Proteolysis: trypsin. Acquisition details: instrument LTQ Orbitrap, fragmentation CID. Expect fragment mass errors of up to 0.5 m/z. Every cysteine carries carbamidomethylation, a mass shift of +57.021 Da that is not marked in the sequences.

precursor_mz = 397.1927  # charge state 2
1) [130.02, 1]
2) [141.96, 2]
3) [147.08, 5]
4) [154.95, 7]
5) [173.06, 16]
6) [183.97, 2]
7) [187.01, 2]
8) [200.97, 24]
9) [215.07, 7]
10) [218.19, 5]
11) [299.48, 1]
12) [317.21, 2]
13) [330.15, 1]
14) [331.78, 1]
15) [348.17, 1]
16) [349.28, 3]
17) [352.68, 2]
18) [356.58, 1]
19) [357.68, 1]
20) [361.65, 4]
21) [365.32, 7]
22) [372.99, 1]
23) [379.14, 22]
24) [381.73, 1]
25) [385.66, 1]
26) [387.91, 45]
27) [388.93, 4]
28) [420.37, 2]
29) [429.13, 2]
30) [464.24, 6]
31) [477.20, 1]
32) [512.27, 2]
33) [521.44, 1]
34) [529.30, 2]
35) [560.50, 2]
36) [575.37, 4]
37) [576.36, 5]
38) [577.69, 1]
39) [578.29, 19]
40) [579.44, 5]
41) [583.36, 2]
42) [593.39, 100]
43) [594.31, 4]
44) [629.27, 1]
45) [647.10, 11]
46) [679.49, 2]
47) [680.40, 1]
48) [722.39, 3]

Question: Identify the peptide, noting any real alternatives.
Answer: AEEM[Oxidation]VAK
ID confidence: very high

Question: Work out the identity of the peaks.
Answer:
- y5, 593.39
- p-H2O++, 387.91
- b2, 200.97
- a2, 173.06
- b6, 647.10
- y4, 464.24
- y2, 218.19
- y1, 147.08
- y6++, 361.65
- y5-H2O, 575.37
- y5 13C, 594.31
- y6, 722.39
- y3, 317.21

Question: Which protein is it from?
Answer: CO-methylating acetyl-CoA synthase (ACWI_32100, A0A1F2PDM8, Acetobacterium wieringae), residues 20 to 26 (shared; other genes: 1).

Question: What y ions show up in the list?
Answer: y1, y2, y3, y4, y5 and y6.